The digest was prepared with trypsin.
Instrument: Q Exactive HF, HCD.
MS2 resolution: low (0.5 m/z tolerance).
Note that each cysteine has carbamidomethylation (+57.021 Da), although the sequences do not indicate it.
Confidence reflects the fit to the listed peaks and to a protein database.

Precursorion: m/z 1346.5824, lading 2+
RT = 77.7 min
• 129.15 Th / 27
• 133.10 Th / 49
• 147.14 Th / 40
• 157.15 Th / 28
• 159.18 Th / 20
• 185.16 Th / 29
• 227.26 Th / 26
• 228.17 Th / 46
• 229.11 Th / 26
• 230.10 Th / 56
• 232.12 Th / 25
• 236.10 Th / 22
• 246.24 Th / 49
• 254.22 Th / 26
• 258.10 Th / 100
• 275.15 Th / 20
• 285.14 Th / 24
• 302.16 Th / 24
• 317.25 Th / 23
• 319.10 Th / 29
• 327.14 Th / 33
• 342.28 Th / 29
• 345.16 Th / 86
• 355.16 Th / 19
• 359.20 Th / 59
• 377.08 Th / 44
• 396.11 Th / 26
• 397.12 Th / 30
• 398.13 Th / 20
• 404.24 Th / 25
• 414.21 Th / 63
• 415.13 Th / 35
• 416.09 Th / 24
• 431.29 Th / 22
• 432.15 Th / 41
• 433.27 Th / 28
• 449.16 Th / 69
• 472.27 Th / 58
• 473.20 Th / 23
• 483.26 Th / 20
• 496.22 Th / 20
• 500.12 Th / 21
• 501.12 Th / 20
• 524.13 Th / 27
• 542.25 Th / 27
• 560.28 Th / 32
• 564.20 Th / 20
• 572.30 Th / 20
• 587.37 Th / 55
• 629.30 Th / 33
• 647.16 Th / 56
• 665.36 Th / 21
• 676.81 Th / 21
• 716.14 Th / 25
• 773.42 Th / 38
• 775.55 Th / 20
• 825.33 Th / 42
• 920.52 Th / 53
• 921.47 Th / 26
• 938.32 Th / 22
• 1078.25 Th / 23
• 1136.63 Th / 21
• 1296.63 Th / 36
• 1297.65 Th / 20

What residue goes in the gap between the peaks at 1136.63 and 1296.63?
The two peaks differ by 160.00; this matches cysteine (C) with carbamidomethylation, residue mass 160.03.

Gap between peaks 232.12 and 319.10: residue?
The two peaks differ by 86.98; this matches serine (S), residue mass 87.03.

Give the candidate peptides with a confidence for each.
ACSPCSSQSSSSGICTDFWDLLVK
Estimated confidence: 0.99

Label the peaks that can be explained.
129.15 = y1-H2O, 147.14 = y1, 159.18 = imm. W, 228.17 = y2-H2O, 232.12 = b2, 246.24 = y2, 319.10 = b3, 342.28 = y3-NH3, 359.20 = y3, 472.27 = y4, 473.20 = y4 isotope, 587.37 = y5, 773.42 = y6, 920.52 = y7, 921.47 = y7 isotope, 1136.63 = y9, 1296.63 = y10, 1297.65 = y10 isotope